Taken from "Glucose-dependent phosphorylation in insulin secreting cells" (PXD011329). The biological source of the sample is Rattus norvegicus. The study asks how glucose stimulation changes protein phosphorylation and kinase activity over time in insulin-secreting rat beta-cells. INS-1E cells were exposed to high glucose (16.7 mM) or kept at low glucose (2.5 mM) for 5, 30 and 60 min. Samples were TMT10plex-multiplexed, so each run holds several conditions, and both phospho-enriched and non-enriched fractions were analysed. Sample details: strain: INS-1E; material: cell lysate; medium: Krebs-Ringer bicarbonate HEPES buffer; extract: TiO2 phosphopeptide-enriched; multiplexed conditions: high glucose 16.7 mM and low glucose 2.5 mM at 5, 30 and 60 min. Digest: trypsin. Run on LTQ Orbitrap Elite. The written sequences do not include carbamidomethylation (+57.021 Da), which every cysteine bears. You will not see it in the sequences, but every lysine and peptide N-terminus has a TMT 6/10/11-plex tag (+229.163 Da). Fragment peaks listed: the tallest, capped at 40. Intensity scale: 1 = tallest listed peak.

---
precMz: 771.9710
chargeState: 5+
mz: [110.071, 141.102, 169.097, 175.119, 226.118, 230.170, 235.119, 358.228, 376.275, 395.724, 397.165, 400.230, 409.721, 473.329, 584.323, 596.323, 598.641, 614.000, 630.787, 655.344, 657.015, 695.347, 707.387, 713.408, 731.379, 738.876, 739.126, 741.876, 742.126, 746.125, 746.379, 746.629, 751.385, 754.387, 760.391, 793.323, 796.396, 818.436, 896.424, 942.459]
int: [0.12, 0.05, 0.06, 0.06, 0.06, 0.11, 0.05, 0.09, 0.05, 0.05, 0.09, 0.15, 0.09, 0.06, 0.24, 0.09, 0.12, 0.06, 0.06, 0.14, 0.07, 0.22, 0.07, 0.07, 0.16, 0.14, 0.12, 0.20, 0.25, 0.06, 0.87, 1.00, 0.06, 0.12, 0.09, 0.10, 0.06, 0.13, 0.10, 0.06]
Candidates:
#1 QPEPHPGSLQLHQDLGLDSPAGQTESNPES[Phospho]PQR	probable
Backbone bonds with an ion: 11 of 32; From protein: Coiled-coil domain-containing protein 86 (Ccdc86, Q5XIB5); Protein positions: 85-117
Labelled peaks: 584.323: b3, 695.347: y6-H3PO4, 731.379: b18+++, 400.230: y3, 655.344: b16+++, 818.436: b5, 110.071: immonium H, 598.641: b14+++, 230.170: whole tag, 793.323: y6, 896.424: y8-H3PO4, 397.165: y6++, 760.391: b19+++, 409.721: b5++, 358.228: b1, 707.387: b11++, 226.118: int. PAG, 175.119: y1